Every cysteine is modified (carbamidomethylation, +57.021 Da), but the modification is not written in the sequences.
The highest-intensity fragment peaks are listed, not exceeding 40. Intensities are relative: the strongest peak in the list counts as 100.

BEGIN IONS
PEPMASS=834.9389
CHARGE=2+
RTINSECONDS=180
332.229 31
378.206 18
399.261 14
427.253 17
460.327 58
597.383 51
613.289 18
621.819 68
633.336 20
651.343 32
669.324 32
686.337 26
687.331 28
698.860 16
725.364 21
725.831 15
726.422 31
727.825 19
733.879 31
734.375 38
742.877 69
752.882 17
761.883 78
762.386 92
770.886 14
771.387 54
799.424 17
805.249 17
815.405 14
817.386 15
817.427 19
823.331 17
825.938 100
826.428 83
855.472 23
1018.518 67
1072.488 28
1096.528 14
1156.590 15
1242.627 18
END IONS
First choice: ALLESHYEEHKGKK (65%); alternatively AILESHYEEHKGKK (30%)
Observed mass: 1667.863 Da
Assigned peaks (first sequence):
* 332.229 = y3
* 399.261 = a4
* 427.253 = b4
* 460.327 = y4
* 597.383 = y5
* 613.289 = y10-NH3++
* 621.819 = y10++
* 633.336 = b6-H2O
* 651.343 = b6
* 669.324 = b11++
* 686.337 = y11++
* 726.422 = y6
* 733.879 = y12-H2O++
* 734.375 = y12-NH3++
* 742.877 = y12++
* 752.882 = b13-H2O++
* 761.883 = b13++
* 762.386 = b13++ 13C
* 799.424 = y13++
* 825.938 = precursor-H2O++
* 826.428 = precursor-NH3++
* 855.472 = y7
* 1018.518 = y8
* 1072.488 = b9
* 1242.627 = y10

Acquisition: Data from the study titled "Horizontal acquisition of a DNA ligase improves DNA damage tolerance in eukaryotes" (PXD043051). The sample was sourced from Adineta vaga. The sample: material: whole animal soluble protein extract. Protease used: trypsin. Instrument of acquisition: timsTOF Pro.